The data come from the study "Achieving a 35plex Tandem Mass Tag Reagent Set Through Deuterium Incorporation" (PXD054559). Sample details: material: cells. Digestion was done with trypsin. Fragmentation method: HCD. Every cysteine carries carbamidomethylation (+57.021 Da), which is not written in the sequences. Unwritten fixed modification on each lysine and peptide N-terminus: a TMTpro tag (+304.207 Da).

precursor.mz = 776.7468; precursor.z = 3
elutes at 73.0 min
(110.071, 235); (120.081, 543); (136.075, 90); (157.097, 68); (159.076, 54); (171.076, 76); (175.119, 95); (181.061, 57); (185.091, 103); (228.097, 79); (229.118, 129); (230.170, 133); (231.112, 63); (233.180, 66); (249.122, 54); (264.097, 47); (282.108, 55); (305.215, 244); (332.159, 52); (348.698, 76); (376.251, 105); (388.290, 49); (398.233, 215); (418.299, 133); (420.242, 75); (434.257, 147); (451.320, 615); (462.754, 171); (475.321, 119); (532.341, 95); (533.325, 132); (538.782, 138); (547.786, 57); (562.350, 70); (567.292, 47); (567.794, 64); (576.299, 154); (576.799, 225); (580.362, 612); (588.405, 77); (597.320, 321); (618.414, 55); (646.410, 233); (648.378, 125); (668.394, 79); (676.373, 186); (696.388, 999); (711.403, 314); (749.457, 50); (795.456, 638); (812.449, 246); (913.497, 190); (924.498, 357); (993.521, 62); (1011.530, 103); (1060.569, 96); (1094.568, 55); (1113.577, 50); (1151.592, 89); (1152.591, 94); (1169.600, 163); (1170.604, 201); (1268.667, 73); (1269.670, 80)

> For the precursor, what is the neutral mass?
2327.219 Da, the result of (m/z minus 1.00728) times 3.

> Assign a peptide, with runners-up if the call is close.
EYVVESTGVFTTMEK
Probability: 99%

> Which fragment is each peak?
ion	m/z
b3+	696.388
b4+	795.456
y1+	451.320
y2+	580.362
Imm-F	120.081
b5+	924.498
b2+	597.320
y3+	711.403
y4+	812.449
intact tag	305.215
b8+ iso1	1170.604
y5+	913.497
b8+	1169.600
b1+	434.257
internal-VE	229.118
b6+	1011.530
y6+	1060.569
b8-H2O+ iso1	1152.591
Imm-Y	136.075
b8-H2O+	1151.592
b9+ iso1	1269.670
a3+	668.394
b9+	1268.667
y2-H2O+	562.350
internal-GV	157.097
internal-FT-H2O	231.112
b6-H2O+	993.521
b7-H2O+	1094.568
internal-FT	249.122
internal-TG	159.076

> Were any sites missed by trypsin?
None present.